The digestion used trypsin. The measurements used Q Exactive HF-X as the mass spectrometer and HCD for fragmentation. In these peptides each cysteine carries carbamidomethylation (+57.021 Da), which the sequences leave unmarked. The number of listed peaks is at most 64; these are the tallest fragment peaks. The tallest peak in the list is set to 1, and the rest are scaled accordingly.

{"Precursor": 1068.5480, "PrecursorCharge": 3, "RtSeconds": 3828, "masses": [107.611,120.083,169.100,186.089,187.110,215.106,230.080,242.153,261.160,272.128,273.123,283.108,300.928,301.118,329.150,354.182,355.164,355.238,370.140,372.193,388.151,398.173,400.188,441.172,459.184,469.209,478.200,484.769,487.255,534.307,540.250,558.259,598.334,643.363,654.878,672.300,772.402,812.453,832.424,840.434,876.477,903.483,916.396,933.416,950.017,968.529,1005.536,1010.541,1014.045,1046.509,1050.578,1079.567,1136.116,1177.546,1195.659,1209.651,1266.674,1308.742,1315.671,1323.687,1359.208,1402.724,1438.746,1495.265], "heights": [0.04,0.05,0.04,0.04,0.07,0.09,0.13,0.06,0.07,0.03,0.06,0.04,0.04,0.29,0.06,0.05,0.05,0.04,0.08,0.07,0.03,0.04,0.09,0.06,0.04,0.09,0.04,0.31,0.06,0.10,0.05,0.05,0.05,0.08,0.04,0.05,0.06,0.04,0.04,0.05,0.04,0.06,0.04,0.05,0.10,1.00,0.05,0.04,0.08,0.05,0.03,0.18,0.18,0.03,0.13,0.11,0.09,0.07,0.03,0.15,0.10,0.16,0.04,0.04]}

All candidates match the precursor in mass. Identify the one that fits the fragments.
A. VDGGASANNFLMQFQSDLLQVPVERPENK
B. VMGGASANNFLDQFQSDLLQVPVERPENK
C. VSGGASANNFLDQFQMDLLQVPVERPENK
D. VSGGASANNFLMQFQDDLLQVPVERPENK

(A)

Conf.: 0.99
Annotated peaks: 968.53 -> y8, 484.77 -> y8++, 301.12 -> int. DGGA, 1136.12 -> y19++, 1079.57 -> y18++, 1402.72 -> y24++, 1323.69 -> y22++, 230.08 -> int. DGG, 1195.66 -> y10, 1209.65 -> y20++, 534.31 -> y9++, 950.02 -> y16++, 1359.21 -> y23++, 215.11 -> b2, 1266.67 -> y21++, 400.19 -> b5, 469.21 -> b6-H2O, 643.36 -> y5, 1014.05 -> y17++, 372.19 -> y3-H2O, 1308.74 -> y11, 187.11 -> a2, 261.16 -> y2, 273.12 -> int. SAN, 242.15 -> int. LQ, 487.26 -> y4, 772.40 -> y6, 329.15 -> b4, 933.42 -> b10, 598.33 -> y10++, 120.08 -> F immonium, 1005.54 -> y17-NH3++, 1046.51 -> b11, 558.26 -> b7, 540.25 -> b7-H2O, 672.30 -> b8, 812.45 -> y14++, 876.48 -> y15++, 478.20 -> int. FQSD, 916.40 -> b10-NH3, 1495.27 -> y27++, 186.09 -> int. AN, 355.24 -> int. LLQ, 654.88 -> y11++, 272.13 -> b3, 1050.58 -> y9-NH3, 1177.55 -> b12